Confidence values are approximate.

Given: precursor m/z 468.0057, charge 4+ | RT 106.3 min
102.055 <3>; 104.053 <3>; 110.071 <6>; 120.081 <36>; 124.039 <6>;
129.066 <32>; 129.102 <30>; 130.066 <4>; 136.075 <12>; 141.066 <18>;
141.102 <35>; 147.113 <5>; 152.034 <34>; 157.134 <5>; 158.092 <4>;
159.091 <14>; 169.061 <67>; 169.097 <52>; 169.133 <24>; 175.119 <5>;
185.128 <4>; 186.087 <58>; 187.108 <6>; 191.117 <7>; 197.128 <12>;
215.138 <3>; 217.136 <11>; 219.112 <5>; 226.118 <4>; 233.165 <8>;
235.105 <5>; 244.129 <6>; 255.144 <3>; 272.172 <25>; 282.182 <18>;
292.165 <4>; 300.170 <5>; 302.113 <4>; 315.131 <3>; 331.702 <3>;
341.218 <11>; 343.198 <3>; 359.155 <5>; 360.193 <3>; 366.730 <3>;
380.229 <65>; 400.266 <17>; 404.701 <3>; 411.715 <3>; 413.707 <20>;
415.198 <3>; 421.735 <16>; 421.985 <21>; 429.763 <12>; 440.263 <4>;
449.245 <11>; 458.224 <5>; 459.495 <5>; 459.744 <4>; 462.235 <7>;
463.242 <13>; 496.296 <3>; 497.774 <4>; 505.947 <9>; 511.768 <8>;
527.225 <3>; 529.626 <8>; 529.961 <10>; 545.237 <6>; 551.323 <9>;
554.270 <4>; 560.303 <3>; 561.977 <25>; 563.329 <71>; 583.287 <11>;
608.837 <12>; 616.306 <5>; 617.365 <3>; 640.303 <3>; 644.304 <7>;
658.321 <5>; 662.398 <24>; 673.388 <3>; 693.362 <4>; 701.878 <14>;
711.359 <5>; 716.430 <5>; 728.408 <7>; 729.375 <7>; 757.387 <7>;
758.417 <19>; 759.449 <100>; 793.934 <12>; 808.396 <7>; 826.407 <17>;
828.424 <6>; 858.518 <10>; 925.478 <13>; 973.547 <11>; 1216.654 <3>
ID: GQPALWDKDVPVYKPR
Estimated probability: 0.99
Mods: none
Elemental formula: C87H133N23O23
Precursor error: -0.4 ppm
Matched intensity: 67%
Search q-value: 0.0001
From protein: Choline dehydrogenase, mitochondrial (CHDH, Q8NE62)
Protein positions: 573-588
Measured neutral mass: 1867.994 Da
Residues the ladder does not order: G1-Q2
Labelled peaks: {"136.075": "immonium Y", "141.102": "internal-PA-CO", "157.134": "internal-AL-CO", "158.092": "a2", "159.091": "immonium W", "169.061": "b2-NH3", "169.097": "internal-PA", "169.133": "internal-VP-CO", "175.119": "y1", "185.128": "internal-AL", "186.087": "b2", "197.128": "internal-VP", "226.118": "internal-QP", "244.129": "internal-DK", "255.144": "a3", "272.172": "y2", "282.182": "internal-PAL", "292.165": "internal-YK", "300.170": "internal-LW", "302.113": "internal-WD", "331.702": "y5(2+)", "343.198": "internal-KDV", "359.155": "internal-DKD", "360.193": "internal-PVY", "380.229": "y6(2+)", "400.266": "y3", "415.198": "internal-LWD", "421.735": "y14(4+)", "421.985": "y14(4+) 13C", "429.763": "y7(2+)", "449.245": "b5-H2O", "458.224": "internal-DKDV", "505.947": "y12(3+)", "529.626": "y13(3+)", "529.961": "y13(3+) 13C", "545.237": "internal-WDKD", "551.323": "y9(2+)", "561.977": "y14(3+)", "563.329": "y4", "583.287": "internal-PALWD", "608.837": "y10(2+)", "662.398": "y5", "693.362": "y11-NH3(2+)", "701.878": "y11(2+)", "758.417": "y12(2+)", "759.449": "y6", "793.934": "y13(2+)", "858.518": "y7", "973.547": "y8"}

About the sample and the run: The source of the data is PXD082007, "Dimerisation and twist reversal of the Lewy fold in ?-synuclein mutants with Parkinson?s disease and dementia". This one is from Homo sapiens. Enzyme: trypsin. Fragmentation = HCD.